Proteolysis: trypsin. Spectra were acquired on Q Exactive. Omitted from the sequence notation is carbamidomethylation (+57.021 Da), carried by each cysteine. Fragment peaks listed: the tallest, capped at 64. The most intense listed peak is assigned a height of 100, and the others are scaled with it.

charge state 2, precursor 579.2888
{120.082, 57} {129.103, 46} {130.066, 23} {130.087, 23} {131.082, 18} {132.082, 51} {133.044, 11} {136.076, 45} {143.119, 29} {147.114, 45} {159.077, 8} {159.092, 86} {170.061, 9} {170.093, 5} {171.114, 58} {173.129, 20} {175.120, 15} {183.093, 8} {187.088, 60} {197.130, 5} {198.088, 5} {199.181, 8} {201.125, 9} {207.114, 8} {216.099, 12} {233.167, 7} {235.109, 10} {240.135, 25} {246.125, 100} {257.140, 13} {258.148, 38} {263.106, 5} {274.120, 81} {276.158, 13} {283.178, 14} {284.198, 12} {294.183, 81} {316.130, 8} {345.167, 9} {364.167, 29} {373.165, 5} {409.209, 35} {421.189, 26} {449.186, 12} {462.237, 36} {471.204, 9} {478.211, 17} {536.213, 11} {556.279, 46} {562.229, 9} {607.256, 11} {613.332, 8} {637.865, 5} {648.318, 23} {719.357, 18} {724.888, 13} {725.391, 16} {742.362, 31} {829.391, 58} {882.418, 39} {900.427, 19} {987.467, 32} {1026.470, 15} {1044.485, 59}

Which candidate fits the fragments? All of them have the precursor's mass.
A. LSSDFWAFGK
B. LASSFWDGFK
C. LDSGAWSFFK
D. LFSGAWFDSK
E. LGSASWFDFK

LGSASWFDFK, listed as E.

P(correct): 99%
Marked peaks:
  246.125 SW-CO internal
  159.092 W immonium
  294.183 y_2
  274.120 SW internal
  1044.485 y_9
  829.391 y_6
  171.114 b_2
  120.082 F immonium
  556.279 y_4
  129.103 y_1-H2O
  147.114 y_1
  882.418 y_7-H2O
  258.148 b_3
  409.209 y_3
  987.467 y_8
  742.362 y_5
  143.119 a_2
  421.189 SWF internal
  240.135 b_3-H2O
  130.087 y_1-NH3
  900.427 y_7
  131.082 SA-CO internal
  1026.470 y_9-H2O
  449.186 WFD internal
  216.099 GSA internal
  235.109 FD-CO internal
  159.077 SA internal
  198.088 GSA-H2O internal
  263.106 FD internal